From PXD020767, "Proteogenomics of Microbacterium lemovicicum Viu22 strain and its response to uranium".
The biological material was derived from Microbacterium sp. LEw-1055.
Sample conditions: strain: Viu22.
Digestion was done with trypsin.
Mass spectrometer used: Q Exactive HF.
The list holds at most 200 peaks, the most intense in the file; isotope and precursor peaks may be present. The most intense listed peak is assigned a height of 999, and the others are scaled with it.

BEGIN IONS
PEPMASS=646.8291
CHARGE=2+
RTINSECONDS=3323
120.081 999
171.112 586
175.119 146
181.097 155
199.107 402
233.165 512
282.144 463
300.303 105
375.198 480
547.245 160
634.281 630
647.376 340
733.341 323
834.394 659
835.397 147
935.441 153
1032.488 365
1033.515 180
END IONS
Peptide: LFPTTVSGDAER
Estimated confidence: very strong
Mods: none
Formula: C56H89N15O20
Mass error: +2.2 ppm
Explained intensity: 84%
Cleavages seen: 8 of 11
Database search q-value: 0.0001
Stretches of unproven order: L1-F2, G8-D9, A10-E11
Peak labels: [(120.081, "immonium F"), (834.394, "y8"), (634.281, "y6"), (171.112, "internal PT-CO"), (233.165, "a2"), (375.198, "y3"), (199.107, "internal PT"), (1032.488, "y10"), (733.341, "y7"), (547.245, "y5"), (181.097, "internal PT-H2O"), (935.441, "y9"), (835.397, "y8 iso1"), (175.119, "y1")]